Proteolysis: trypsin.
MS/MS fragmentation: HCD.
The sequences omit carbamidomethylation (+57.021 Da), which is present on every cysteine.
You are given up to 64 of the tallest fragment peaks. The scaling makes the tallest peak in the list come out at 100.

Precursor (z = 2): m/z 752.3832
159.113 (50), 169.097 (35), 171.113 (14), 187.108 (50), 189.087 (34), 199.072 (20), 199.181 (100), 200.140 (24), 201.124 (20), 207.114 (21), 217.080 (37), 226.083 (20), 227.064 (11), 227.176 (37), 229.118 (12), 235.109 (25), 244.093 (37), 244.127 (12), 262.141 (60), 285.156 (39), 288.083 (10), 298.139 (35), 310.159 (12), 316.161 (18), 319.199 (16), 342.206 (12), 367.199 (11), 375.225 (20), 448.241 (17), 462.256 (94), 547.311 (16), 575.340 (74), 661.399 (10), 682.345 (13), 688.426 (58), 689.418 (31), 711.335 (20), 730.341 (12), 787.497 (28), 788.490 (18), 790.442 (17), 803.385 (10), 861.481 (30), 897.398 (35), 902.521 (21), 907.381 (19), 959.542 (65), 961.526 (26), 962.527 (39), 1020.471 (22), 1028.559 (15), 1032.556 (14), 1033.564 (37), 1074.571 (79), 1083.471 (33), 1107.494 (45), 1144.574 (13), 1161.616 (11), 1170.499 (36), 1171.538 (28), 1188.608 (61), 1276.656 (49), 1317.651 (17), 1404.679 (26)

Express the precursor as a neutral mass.
In daltons, 1502.752, from (m/z − 1.00728) × 2.

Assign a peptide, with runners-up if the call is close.
VSENN(deam)GDVILSIDK (confidence 0.98)

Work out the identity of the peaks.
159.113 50 a2
169.097 35 b2-H2O
171.113 14 none
187.108 50 b2
189.087 34 none
199.072 20 none
199.181 100 int IL-CO
200.140 24 none
201.124 20 int LS
207.114 21 none
217.080 37 none
226.083 20 int EN-H2O
227.064 11 none
227.176 37 int IL
229.118 12 int ID
235.109 25 none
244.093 37 int EN
244.127 12 y2-H2O
262.141 60 y2
285.156 39 none
288.083 10 int N(deam)GD
298.139 35 b3-H2O
310.159 12 none
316.161 18 none
319.199 16 none
342.206 12 none
367.199 11 none
375.225 20 y3
448.241 17 none
462.256 94 y4
547.311 16 none
575.340 74 y5
661.399 10 none
682.345 13 none
688.426 58 y6
689.418 31 none
711.335 20 none
730.341 12 none
787.497 28 y7
788.490 18 none
790.442 17 none
803.385 10 none
861.481 30 none
897.398 35 none
902.521 21 y8
907.381 19 none
959.542 65 y9
961.526 26 none
962.527 39 none
1020.471 22 none
1028.559 15 none
1032.556 14 none
1033.564 37 none
1074.571 79 y10
1083.471 33 none
1107.494 45 none
1144.574 13 none
1161.616 11 none
1170.499 36 none
1171.538 28 none
1188.608 61 y11
1276.656 49 none
1317.651 17 y12
1404.679 26 y13

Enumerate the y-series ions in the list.
y2, y3, y4, y5, y6, y7, y8, y9, y10, y11, y12 and y13.

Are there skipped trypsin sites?
No site was missed.

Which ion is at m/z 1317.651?
It is y12 at m/z 1317.651: the last 12 residues (ENNGDVILSIDK), charge 1+.

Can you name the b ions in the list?
b2.